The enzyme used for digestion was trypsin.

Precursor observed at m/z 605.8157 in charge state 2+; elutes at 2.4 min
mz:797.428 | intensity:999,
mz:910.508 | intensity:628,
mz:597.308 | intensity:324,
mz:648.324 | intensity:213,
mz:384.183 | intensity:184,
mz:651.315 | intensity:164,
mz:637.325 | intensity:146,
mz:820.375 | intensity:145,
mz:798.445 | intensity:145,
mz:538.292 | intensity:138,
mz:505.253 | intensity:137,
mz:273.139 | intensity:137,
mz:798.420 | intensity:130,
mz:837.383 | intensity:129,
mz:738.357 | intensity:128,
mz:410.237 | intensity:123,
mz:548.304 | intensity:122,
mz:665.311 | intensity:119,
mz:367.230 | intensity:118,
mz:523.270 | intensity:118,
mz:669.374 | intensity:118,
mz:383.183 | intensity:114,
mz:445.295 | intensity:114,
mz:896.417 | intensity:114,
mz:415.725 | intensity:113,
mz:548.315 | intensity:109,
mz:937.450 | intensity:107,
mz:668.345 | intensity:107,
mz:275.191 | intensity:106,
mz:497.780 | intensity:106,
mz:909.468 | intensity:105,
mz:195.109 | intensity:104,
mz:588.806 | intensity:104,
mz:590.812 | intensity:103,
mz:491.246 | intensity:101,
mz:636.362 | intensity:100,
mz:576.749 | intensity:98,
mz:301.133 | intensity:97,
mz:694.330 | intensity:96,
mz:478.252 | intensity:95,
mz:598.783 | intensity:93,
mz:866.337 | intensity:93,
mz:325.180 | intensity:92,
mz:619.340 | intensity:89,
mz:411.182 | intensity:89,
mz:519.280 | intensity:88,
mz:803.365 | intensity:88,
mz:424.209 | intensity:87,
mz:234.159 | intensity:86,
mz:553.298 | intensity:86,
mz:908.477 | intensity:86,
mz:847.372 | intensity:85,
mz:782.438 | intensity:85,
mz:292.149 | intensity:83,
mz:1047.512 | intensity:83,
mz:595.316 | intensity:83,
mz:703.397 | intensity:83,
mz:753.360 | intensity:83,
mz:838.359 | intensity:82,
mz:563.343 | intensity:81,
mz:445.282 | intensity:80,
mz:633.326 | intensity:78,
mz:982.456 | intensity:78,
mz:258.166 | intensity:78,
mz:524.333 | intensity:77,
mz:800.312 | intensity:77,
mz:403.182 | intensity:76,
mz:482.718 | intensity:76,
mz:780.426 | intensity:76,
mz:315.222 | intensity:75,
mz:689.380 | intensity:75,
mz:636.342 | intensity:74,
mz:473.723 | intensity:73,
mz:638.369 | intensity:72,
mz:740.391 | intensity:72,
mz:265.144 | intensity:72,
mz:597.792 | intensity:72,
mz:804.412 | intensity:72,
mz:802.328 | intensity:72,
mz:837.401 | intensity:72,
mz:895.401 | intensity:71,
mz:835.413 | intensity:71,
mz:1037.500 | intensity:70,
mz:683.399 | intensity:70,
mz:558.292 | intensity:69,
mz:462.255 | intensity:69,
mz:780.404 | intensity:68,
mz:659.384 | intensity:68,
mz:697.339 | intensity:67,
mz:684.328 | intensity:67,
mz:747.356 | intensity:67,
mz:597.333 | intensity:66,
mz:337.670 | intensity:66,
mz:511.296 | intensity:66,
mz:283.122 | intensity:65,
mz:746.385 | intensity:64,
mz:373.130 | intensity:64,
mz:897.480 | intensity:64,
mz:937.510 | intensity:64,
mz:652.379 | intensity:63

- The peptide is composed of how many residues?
  12 residues long.

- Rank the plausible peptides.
  DGQLGGHTAVQK (prob. 0.99)

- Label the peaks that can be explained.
  445.28 is y4, 548.30 is y11(2+), 597.31 is parent-NH3(2+), 665.31 is b7, 740.39 is y7, 780.40 is y8-NH3, 797.43 is y8, 820.38 is b9-NH3, 837.38 is b9, 910.51 is y9

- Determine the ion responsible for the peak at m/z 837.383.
  What appears at m/z 837.383 is b9, namely the first 9 residues (DGQLGGHTA), charge 1+.